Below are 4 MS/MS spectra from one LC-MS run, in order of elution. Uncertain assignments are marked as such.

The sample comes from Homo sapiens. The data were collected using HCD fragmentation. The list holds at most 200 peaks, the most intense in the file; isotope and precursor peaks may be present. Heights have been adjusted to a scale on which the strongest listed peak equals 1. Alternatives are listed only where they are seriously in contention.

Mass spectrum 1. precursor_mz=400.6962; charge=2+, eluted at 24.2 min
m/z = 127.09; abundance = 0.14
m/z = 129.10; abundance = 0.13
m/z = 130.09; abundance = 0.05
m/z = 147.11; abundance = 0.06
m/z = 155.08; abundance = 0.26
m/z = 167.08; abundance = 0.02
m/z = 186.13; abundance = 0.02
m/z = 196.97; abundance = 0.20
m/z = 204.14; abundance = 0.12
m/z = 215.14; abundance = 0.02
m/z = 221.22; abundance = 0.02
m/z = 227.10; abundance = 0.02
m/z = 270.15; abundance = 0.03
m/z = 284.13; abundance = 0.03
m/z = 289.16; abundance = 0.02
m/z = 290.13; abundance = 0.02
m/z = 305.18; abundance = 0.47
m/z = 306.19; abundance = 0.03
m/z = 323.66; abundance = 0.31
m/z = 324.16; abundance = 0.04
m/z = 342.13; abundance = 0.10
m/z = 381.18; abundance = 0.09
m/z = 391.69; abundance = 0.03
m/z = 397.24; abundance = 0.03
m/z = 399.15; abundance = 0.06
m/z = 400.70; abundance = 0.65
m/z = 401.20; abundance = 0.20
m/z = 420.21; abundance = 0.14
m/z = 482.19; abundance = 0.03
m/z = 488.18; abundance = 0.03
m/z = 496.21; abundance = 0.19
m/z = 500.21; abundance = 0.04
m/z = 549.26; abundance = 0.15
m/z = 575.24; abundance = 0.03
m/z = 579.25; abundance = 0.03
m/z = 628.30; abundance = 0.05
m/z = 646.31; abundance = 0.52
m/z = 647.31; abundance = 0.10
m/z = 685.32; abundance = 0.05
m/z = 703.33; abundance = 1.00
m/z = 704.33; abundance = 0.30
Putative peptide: PGPEDTGK, very strong, 99%
Theoretical neutral mass: 799.3712 Da
Precursor error: +8.3 ppm
Assigned peaks:
127.09,a2
129.10,y1-H2O
130.09,y1-NH3
147.11,y1
155.08,b2
186.13,y2-H2O
204.14,y2
227.10,internal PE
284.13,internal GPE
305.18,y3
306.19,y3 isotope
323.66,y6++
324.16,y6++ isotope
342.13,internal PED
381.18,b4
391.69,p-H2O++
399.15,internal GPED
400.70,p++
401.20,p++ isotope
420.21,y4
496.21,b5
500.21,internal PEDTG
549.26,y5
579.25,b6-H2O
628.30,y6-H2O
646.31,y6
647.31,y6 isotope
685.32,y7-H2O
703.33,y7
704.33,y7 isotope

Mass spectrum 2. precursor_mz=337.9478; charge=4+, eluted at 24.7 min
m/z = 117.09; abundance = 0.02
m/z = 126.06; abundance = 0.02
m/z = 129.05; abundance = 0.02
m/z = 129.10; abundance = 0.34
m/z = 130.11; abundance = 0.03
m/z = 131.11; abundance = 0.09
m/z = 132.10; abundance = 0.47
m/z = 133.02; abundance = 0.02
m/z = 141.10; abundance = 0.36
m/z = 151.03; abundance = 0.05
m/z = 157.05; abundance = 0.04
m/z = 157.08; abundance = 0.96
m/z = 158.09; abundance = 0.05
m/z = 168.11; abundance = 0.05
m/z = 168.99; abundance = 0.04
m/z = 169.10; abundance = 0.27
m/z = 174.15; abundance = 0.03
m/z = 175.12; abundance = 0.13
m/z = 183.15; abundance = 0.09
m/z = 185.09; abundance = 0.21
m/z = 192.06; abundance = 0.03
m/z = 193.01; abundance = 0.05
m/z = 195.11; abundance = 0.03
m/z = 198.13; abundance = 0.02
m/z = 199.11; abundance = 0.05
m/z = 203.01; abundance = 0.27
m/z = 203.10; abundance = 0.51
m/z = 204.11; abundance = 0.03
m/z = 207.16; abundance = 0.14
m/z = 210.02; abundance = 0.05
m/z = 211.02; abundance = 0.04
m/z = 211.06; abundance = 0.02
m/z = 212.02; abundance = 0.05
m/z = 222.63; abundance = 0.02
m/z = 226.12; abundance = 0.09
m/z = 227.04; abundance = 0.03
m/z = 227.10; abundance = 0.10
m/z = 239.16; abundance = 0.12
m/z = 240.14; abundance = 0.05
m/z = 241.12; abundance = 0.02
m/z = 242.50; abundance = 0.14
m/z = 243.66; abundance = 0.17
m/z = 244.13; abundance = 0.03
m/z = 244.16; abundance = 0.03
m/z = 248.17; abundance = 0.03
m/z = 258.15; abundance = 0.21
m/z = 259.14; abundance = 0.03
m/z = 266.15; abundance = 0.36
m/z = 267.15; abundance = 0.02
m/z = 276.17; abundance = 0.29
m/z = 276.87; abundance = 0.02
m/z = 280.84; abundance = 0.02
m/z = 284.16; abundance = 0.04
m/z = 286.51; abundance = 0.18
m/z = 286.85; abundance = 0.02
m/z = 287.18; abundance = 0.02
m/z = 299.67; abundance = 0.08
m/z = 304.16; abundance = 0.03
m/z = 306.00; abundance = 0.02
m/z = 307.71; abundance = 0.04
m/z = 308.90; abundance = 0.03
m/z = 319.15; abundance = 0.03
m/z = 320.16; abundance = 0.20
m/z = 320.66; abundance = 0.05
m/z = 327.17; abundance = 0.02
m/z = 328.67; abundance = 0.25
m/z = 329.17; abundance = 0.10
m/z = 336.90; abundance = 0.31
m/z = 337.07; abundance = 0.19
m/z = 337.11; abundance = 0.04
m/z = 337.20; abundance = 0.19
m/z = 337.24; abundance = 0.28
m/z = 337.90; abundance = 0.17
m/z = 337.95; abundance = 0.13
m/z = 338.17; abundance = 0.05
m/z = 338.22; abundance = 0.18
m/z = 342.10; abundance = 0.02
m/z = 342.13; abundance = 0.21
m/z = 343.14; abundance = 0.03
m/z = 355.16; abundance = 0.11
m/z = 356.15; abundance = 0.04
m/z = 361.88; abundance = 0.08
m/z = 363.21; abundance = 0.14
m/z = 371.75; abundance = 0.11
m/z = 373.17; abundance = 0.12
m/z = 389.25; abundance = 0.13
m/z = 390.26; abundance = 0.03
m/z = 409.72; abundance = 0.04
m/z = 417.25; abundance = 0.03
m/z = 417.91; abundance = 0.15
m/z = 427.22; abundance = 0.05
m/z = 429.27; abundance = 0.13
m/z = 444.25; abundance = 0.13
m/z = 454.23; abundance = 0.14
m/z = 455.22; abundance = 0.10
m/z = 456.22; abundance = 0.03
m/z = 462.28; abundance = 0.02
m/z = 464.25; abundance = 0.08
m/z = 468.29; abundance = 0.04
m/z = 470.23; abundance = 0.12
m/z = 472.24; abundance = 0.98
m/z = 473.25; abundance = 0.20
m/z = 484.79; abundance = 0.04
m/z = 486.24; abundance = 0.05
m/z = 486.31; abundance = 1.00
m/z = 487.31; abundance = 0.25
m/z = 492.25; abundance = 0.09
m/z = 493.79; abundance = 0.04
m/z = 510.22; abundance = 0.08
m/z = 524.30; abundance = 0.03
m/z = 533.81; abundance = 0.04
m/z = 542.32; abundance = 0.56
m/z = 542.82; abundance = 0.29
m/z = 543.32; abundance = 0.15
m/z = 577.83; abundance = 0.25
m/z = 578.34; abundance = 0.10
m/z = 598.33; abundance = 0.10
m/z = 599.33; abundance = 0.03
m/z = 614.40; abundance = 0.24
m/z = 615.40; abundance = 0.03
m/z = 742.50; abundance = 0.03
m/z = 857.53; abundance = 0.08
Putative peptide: PPAPEDKKPLTR, very strong, 99%
Theoretical neutral mass: 1347.7510 Da
Precursor error: +8.2 ppm
Assigned peaks:
141.10,internal PA-CO
169.10,internal PA
175.12,y1
195.11,b2
199.11,internal PE-CO
227.10,internal PE
243.66,y4++
244.13,internal DK
244.16,y4++ isotope
248.17,y6+++
259.14,y2-NH3
266.15,b3
267.15,b3 isotope
276.17,y2
286.51,y7+++
286.85,y7+++ isotope
287.18,y7+++ 2nd isotope
307.71,y5++
337.95,p++++
342.13,internal PED
343.14,internal PED isotope
355.16,internal EDK-H2O
361.88,y9+++
363.21,b4
371.75,y6++
373.17,internal EDK
389.25,y3
390.26,y3 isotope
417.91,y11+++
429.27,y7++
464.25,a5
468.29,y4-H2O
470.23,internal PEDK
484.79,y8-H2O++
486.31,y4
487.31,y4 isotope
492.25,b5
493.79,y8++
510.22,internal PAPED
533.81,y9-NH3++
542.32,y9++
542.82,y9++ isotope
543.32,y9++ 2nd isotope
577.83,y10++
578.34,y10++ isotope
598.33,internal PEDKK
599.33,internal PEDKK isotope
614.40,y5
742.50,y6
857.53,y7

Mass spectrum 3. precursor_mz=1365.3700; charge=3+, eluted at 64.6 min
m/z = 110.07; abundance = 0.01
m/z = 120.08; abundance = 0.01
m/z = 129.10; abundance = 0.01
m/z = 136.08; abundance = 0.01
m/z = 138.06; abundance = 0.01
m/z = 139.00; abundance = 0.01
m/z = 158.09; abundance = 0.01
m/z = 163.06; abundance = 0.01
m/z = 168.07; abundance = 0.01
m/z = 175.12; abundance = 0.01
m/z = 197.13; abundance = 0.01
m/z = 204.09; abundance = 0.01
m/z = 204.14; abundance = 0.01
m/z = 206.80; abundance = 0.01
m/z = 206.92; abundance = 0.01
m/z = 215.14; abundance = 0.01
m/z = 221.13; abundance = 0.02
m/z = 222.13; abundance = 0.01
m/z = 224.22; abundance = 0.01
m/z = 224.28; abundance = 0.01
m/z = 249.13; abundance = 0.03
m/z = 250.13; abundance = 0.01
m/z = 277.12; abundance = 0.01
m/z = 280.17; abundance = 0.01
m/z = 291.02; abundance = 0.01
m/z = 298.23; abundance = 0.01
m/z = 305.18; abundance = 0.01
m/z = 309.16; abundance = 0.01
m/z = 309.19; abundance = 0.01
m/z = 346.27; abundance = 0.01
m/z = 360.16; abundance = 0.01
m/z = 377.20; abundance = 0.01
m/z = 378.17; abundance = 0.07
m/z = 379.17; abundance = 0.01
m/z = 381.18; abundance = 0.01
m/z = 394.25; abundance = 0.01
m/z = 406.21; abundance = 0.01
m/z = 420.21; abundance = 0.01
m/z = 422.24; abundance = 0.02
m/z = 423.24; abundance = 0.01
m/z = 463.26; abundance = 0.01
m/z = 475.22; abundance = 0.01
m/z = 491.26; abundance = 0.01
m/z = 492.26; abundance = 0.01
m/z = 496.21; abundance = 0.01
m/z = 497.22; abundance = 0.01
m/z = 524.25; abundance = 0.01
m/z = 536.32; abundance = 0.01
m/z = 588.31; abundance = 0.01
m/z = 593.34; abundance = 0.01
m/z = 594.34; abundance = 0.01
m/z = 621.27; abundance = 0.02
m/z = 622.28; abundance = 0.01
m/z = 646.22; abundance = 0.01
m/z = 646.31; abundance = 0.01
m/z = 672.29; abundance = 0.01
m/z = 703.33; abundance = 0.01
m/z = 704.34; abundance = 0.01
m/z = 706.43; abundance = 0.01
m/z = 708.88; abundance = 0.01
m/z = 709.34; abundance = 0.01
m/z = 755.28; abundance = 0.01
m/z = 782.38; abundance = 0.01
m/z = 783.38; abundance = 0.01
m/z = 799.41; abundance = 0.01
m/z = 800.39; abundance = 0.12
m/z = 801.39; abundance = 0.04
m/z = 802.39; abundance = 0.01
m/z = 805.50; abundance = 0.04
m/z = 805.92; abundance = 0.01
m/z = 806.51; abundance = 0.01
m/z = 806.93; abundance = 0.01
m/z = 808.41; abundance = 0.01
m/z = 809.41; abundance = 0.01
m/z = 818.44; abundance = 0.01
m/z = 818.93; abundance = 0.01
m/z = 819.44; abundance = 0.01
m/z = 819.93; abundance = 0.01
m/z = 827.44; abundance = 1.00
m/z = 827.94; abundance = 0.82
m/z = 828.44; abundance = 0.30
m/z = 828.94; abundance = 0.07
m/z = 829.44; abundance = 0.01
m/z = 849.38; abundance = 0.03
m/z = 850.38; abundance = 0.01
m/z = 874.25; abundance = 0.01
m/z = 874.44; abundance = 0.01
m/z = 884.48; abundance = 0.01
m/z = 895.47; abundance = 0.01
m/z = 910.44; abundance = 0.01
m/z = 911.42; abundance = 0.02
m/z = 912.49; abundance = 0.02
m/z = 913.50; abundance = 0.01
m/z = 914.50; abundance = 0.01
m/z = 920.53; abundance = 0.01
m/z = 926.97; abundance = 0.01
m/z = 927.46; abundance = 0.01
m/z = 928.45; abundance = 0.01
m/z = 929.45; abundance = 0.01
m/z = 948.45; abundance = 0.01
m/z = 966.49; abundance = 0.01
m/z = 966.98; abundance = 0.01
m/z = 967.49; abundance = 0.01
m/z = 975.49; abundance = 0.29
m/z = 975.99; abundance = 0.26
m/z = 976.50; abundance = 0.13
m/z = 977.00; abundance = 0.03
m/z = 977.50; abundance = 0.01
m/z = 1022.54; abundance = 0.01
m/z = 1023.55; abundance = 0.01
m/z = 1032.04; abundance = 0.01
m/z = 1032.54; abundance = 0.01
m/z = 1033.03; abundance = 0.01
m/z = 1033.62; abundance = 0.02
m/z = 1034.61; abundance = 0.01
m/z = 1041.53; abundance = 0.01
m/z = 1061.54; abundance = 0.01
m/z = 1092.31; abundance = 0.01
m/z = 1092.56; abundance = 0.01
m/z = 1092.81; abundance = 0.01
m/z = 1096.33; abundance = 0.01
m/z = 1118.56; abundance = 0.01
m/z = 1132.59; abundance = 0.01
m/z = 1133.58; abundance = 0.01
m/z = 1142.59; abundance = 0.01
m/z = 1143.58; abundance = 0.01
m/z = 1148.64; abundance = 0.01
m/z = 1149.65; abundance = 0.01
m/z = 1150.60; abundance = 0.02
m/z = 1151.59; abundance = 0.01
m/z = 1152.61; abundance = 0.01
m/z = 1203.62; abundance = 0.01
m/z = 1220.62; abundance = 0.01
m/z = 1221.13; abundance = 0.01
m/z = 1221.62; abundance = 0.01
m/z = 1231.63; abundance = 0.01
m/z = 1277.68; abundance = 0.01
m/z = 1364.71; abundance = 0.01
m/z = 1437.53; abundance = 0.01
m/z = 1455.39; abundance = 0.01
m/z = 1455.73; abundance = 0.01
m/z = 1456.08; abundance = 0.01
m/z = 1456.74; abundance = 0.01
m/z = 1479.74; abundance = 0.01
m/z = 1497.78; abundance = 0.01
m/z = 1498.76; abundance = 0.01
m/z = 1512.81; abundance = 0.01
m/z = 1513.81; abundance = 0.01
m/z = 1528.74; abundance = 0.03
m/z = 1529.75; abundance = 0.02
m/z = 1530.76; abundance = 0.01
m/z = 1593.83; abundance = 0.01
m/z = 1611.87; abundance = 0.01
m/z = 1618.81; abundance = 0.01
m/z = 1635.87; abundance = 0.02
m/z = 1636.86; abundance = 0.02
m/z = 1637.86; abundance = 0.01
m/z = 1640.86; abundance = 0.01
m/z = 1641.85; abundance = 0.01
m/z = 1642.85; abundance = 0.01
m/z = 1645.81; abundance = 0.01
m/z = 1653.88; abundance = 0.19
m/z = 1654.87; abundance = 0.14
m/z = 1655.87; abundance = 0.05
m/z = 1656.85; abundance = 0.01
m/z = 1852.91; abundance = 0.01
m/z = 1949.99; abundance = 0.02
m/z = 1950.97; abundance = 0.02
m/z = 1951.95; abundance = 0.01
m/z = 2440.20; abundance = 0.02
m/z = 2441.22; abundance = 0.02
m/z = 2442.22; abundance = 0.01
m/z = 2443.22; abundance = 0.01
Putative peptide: [Carbamyl]-DPEYLKERRVYVTLTC[Carbamidomethyl]AFRYGREDLDVLGLTFR, weak, 60%; something else, weak, 40%
Assigned peaks:
120.08,Imm-F
136.08,Imm-Y
158.09,y1-NH3
175.12,y1
197.13,internal TL-H2O
215.14,internal TL
221.13,internal TF-CO
222.13,internal TF-CO isotope
249.13,internal TF
250.13,internal TF isotope
377.20,internal RYG
394.25,y7-H2O++
406.21,y3-NH3
463.26,internal VYVT
536.32,y4
593.34,y5
706.43,y6
708.88,y12-NH3++
805.50,y7
806.51,y7 isotope
818.44,y14-H2O++
818.93,y14-NH3++
827.44,y14++
827.94,y14++ isotope
828.44,y14++ 2nd isotope
828.94,y14++ 3rd isotope
920.53,y8
1033.62,y9
1034.61,y9 isotope
1148.64,y10
1149.65,y10 isotope
1221.13,b19++
1221.62,b19++ isotope
1277.68,y11
1635.87,y14-H2O
1636.86,y14-NH3
1637.86,y14-NH3 isotope
1653.88,y14
1654.87,y14 isotope
1655.87,y14 2nd isotope

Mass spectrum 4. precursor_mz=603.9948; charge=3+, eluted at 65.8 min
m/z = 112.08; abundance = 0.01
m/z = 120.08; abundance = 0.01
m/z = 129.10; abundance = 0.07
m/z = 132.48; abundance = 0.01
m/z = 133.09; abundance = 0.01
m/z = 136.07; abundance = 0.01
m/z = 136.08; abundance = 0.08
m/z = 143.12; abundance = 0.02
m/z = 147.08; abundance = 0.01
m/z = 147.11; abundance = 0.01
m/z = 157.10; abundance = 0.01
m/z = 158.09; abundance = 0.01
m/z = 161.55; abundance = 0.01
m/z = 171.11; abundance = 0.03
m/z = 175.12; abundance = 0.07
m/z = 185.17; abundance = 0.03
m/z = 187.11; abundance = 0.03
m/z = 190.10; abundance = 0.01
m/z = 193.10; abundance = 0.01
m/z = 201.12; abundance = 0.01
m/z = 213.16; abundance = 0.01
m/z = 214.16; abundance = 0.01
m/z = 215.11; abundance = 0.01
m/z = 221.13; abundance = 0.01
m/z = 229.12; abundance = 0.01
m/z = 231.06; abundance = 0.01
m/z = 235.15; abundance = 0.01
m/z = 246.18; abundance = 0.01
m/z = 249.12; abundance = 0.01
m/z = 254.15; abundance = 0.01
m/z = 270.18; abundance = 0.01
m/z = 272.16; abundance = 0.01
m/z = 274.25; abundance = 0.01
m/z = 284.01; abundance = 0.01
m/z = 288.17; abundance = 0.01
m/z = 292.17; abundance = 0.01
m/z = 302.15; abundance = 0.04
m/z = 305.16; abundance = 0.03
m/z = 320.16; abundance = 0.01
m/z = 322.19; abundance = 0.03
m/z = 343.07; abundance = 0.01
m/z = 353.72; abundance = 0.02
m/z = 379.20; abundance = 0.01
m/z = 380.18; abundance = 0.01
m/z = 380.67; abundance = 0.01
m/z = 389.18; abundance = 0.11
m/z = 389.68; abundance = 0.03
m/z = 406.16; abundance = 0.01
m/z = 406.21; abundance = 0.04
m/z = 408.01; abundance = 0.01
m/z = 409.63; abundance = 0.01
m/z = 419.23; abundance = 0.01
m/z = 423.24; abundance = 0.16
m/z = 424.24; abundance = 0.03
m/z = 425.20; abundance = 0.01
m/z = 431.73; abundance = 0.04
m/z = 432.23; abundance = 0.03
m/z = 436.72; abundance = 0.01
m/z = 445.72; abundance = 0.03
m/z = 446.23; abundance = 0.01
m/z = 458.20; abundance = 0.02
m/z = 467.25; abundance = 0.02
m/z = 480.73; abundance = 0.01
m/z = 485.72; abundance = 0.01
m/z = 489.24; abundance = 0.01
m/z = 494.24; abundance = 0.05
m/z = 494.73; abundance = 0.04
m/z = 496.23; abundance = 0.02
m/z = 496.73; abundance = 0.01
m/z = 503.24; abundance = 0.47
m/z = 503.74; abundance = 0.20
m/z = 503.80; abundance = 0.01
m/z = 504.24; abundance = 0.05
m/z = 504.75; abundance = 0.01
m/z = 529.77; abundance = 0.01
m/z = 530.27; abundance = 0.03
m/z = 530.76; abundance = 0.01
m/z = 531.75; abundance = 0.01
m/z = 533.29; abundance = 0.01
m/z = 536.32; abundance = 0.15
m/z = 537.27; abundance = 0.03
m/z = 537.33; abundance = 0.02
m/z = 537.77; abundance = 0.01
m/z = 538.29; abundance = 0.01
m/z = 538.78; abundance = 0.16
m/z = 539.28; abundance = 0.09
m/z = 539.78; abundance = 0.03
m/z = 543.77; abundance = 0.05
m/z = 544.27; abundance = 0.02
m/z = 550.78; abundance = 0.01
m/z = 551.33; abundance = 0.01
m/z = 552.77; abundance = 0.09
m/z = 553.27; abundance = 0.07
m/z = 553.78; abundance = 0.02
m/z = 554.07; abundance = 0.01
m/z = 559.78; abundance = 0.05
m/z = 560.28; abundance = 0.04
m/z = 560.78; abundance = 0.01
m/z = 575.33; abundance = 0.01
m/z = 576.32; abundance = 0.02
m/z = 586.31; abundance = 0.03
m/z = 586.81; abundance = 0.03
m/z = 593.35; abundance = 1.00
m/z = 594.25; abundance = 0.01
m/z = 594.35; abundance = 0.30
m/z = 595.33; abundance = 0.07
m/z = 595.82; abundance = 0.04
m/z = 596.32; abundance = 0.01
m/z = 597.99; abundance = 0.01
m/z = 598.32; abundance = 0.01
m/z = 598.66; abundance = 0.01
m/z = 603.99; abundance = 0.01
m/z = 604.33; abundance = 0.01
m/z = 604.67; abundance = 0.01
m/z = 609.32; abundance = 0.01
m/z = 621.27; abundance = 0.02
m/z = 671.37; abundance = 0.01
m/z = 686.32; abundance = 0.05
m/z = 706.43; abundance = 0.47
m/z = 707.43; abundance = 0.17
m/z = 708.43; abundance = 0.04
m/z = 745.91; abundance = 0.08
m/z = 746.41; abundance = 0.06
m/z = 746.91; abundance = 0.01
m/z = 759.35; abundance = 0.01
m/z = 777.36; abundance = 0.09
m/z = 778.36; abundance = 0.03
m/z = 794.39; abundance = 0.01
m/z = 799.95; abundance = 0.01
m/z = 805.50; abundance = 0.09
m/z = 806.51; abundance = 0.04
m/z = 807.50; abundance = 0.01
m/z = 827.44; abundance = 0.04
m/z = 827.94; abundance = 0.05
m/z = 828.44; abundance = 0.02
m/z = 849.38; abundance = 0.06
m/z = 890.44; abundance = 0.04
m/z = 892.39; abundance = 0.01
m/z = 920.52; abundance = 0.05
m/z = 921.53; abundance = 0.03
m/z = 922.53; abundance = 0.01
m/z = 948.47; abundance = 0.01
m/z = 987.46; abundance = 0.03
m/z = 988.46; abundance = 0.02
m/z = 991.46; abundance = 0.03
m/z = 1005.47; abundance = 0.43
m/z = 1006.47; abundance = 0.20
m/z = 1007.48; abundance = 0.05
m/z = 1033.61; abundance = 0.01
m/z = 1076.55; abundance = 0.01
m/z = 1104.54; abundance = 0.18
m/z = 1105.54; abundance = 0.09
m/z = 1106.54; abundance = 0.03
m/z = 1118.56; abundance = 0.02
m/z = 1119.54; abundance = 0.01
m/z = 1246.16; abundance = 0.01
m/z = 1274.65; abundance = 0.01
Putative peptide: RYGREDLDVLGLTFR, very strong, 99%
Theoretical neutral mass: 1808.9533 Da
Precursor error: +5.1 ppm
Assigned peaks:
120.08,Imm-F
136.08,Imm-Y
143.12,internal LG-CO
158.09,y1-NH3
171.11,internal LG
175.12,y1
185.17,internal VL-CO
187.11,internal DV-CO
201.12,internal DL-CO
213.16,internal VL
215.11,internal DV
221.13,internal TF-CO
229.12,internal DL
249.12,internal TF
254.15,internal GLT-H2O
270.18,internal VLG
272.16,internal GLT
288.17,y5-H2O++
305.16,y2-NH3
322.19,y2
353.72,y6++
380.18,b6-H2O++
380.67,b6-NH3++
389.18,b6++
389.68,b6++ isotope
406.21,y3-NH3
419.23,internal GLTF
423.24,y3
424.24,y3 isotope
436.72,b7-H2O++
445.72,b7++
446.23,b7++ isotope
458.20,internal GRED
494.24,b8-H2O++
503.24,b8++
503.74,b8++ isotope
504.24,b8++ 2nd isotope
504.75,b8++ 3rd isotope
536.32,y4
543.77,b9-H2O++
544.27,b9-H2O++ isotope
552.77,b9++
553.27,b9++ isotope
553.78,b9++ 2nd isotope
575.33,y5-H2O
576.32,y5-NH3
593.35,y5
594.35,y5 isotope
597.99,p-H2O+++
598.32,p-H2O+++ isotope
598.66,p-H2O+++ 2nd isotope
609.32,b10++
706.43,y6
707.43,y6 isotope
708.43,y6 2nd isotope
745.91,y13++
746.41,y13++ isotope
746.91,y13++ 2nd isotope
759.35,b6-H2O
777.36,b6
778.36,b6 isotope
805.50,y7
806.51,y7 isotope
827.44,y14++
827.94,y14++ isotope
828.44,y14++ 2nd isotope
890.44,b7
920.52,y8
921.53,y8 isotope
922.53,y8 2nd isotope
987.46,b8-H2O
988.46,b8-H2O isotope
1005.47,b8
1006.47,b8 isotope
1007.48,b8 2nd isotope
1033.61,y9
1104.54,b9
1105.54,b9 isotope
1106.54,b9 2nd isotope
1274.65,b11